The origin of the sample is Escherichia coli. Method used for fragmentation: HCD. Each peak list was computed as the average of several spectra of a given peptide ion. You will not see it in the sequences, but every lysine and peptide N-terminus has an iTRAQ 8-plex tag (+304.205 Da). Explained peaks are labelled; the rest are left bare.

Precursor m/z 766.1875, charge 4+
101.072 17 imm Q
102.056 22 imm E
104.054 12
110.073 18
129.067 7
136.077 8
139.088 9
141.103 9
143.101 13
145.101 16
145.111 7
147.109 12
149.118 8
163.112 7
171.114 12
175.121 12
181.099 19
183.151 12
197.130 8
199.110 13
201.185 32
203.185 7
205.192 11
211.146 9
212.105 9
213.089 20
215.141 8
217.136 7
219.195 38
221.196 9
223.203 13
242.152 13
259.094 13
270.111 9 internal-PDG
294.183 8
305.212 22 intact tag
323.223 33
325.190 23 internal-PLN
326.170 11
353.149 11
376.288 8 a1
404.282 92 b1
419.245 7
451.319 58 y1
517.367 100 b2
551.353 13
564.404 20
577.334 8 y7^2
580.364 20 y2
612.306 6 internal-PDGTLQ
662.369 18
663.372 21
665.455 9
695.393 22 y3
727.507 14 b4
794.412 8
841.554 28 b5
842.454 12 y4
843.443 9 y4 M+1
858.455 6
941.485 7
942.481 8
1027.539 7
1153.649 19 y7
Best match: VIPLNPDGTLQLETLPTLFDEK
Estimated confidence: strong, 90%
Backbone bonds with an ion: 9 of 21
Protein match: Cysteine desulfurase (sufS, P77444)
Residues: 143-164
Protein's organism: Escherichia coli
Order not fixed by the main ion series: P3-L4, P6-L15, P16-L18